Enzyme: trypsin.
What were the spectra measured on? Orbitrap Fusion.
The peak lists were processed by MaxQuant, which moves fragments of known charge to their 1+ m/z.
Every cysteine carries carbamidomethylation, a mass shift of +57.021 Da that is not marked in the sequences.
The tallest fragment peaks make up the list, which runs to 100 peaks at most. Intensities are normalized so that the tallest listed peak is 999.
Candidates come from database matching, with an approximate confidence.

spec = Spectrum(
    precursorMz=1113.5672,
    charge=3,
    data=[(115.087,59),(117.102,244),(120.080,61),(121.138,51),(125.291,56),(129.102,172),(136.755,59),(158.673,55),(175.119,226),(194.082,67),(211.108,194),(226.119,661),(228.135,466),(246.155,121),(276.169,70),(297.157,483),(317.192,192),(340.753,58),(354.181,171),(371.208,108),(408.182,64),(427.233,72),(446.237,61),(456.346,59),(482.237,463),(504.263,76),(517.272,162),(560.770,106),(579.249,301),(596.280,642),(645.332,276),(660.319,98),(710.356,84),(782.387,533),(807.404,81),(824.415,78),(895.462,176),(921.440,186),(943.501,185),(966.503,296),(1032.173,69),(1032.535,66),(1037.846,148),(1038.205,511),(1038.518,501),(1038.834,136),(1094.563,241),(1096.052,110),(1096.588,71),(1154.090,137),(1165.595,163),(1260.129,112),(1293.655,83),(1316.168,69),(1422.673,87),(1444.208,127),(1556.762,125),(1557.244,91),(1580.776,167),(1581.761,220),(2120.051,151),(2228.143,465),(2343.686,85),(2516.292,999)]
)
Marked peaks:
  175.119 y1
  246.155 y2
  317.192 y3
  446.237 y4
  517.272 y5
  645.332 y6
  782.387 y7
  895.462 y8
  966.503 y9
  1094.563 y10
  1165.595 y11
  1293.655 y12
  1580.776 y15
  2120.051 y22
  1096.052 y23++
  2516.292 y26
  1037.846 y32+++
  228.135 b2
  211.108 b2-NH3
  297.157 int PQA
  482.237 int PQAGQ
  596.280 int PQAGQN
Potential peptides: {"VQPQAGQNPIDAGAAAGVLSAEQAQALHQAEAAR": "99%"}
Modifications: none; Formula: C140H228N46O49; Calculated monoisotopic mass: 3337.6763 Da; Mass error: +1.0 ppm; Bonds covered: 17 of 33; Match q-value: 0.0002; Order not shown by the fragments: V1-Q2, P3-N8, P9-D11, G13-L19, S20-E22